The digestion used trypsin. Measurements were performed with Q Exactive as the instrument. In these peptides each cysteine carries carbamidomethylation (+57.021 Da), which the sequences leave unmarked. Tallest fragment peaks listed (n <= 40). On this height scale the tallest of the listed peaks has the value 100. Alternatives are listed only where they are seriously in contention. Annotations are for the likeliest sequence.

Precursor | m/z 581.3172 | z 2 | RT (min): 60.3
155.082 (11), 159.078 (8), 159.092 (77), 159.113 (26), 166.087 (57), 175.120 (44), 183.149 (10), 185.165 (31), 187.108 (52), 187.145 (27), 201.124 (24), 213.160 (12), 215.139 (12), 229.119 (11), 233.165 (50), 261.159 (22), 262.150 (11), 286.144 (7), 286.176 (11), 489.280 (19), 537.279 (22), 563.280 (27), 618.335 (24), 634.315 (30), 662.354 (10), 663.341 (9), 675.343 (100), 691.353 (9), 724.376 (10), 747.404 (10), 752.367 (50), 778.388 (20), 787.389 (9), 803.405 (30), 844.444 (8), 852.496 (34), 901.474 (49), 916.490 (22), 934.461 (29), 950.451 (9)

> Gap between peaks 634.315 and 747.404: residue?
Here the gap is 113.089, a match for leucine or isoleucine (L/I) with its residue mass of 113.084.

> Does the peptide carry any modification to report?
No modifications to list.

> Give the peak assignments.
a2 (233.17); b10 (901.47); y7 (634.32); y6 (563.28); b2 (261.16); y8 (747.40); y9 (844.44)

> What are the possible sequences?
FLGPLASSGANK (99%)

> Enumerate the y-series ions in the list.
y6, y7, y8 and y9.

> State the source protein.
RL3, ribosomal protein 3, 60S large ribosomal subunit (RL3, B5YMS4, Thalassiosira pseudonana), residues 382 to 393.